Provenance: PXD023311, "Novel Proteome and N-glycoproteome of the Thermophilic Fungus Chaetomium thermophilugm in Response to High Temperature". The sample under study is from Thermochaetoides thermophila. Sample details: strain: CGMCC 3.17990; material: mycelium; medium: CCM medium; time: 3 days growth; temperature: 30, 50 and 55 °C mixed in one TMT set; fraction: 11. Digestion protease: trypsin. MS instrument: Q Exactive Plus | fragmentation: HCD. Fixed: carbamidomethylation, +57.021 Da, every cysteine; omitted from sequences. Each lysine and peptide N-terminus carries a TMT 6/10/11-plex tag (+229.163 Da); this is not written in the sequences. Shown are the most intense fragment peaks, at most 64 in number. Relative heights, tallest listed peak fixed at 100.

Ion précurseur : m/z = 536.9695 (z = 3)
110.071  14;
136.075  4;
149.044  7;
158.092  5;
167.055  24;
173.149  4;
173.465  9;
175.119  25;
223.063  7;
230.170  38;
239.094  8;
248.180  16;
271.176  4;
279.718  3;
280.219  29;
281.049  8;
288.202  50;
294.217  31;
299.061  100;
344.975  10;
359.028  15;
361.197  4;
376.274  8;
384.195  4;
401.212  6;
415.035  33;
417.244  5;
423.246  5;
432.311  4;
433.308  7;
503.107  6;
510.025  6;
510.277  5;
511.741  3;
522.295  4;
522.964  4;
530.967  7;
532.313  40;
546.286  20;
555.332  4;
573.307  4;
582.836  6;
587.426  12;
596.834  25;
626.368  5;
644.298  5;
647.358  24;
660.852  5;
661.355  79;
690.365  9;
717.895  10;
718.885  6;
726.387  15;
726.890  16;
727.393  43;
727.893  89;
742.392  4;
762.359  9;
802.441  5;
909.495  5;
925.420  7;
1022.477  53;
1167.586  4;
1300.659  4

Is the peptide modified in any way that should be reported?
None.

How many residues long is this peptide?
Residue count: 9.

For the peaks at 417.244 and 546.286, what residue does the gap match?
Measured gap 129.042 versus residue mass 129.043: a match to glutamate (E).

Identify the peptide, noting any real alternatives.
KPYTDEELR
Match confidence: very strong
Next best: none found

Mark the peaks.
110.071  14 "?";
136.075  4 "imm. Y";
149.044  7 "?";
158.092  5 "y(1)-NH3";
167.055  24 "?";
173.149  4 "?";
173.465  9 "?";
175.119  25 "y(1)";
223.063  7 "?";
230.170  38 "tag ion";
239.094  8 "?";
248.180  16 "?";
271.176  4 "y(2)-NH3";
279.718  3 "?";
280.219  29 "?";
281.049  8 "?";
288.202  50 "y(2)";
294.217  31 "b(1)^2+";
299.061  100 "?";
344.975  10 "?";
359.028  15 "?";
361.197  4 "?";
376.274  8 "?";
384.195  4 "?";
401.212  6 "?";
415.035  33 "?";
417.244  5 "y(3)";
423.246  5 "?";
432.311  4 "?";
433.308  7 "?";
503.107  6 "?";
510.025  6 "?";
510.277  5 "?";
511.741  3 "y(8)^2+";
522.295  4 "?";
522.964  4 "?";
530.967  7 "parent-H2O^3+";
532.313  40 "b(5)^2+";
546.286  20 "y(4)";
555.332  4 "?";
573.307  4 "?";
582.836  6 "?";
587.426  12 "b(1)";
596.834  25 "b(6)^2+";
626.368  5 "?";
644.298  5 "?";
647.358  24 "?";
660.852  5 "?";
661.355  79 "b(7)^2+";
690.365  9 "?";
717.895  10 "b(8)^2+";
718.885  6 "?";
726.387  15 "?";
726.890  16 "?";
727.393  43 "?";
727.893  89 "?";
742.392  4 "?";
762.359  9 "y(6)";
802.441  5 "?";
909.495  5 "?";
925.420  7 "y(7)";
1022.477  53 "y(8)";
1167.586  4 "?";
1300.659  4 "?"

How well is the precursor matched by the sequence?
The theoretical m/z is 536.9714, which gives an error of -3.6 ppm.

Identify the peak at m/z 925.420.
The peak at m/z 925.420 comes from y(7), that is, the last 7 residues (YTDEELR), charge 1+.